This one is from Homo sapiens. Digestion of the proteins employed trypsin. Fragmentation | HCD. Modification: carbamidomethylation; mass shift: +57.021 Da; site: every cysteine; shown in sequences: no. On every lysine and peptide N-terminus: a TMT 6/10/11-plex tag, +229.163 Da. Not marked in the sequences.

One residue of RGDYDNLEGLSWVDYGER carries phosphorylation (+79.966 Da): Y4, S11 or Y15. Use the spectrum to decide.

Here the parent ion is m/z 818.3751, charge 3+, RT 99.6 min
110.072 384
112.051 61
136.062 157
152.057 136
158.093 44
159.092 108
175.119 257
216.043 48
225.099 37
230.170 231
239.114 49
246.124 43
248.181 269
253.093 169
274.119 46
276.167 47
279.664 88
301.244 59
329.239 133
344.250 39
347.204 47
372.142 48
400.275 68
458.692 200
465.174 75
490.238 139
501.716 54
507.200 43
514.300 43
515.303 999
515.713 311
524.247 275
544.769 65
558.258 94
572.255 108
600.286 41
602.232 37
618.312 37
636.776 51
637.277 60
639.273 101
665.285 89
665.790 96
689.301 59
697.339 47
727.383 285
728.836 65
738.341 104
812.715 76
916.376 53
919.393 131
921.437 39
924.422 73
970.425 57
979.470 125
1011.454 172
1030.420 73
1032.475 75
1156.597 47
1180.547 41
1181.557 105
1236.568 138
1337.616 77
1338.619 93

With the modification at Y4, the peptide reads RGDY[+79.9663]DNLEGLSWVDYGER. The observation of b5^2 at 458.692, b6^2 at 515.713 and y8 at 1011.454 is consistent with Y4 and inconsistent with S11. The observation of b5^2 at 458.692, b6^2 at 515.713 and y4 at 524.247 is consistent with Y4 and inconsistent with Y15.

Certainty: secure
Annotated peaks: 158.093 y1-NH3 | 159.092 immonium W | 175.119 y1 | 216.043 immonium Y(ph) | 230.170 whole tag | 279.664 b3^2 | 458.692 b5^2 | 507.200 b6-NH3^2 | 515.713 b6^2 | 524.247 y4 | 572.255 b7^2 | 636.776 b8^2 | 637.277 b8^2 isotope | 639.273 y5 | 665.285 b9^2 | 665.790 b9^2 isotope | 738.341 y6 | 916.376 b5 | 924.422 y7 | 1011.454 y8 | 1030.420 b6 | 1181.557 y10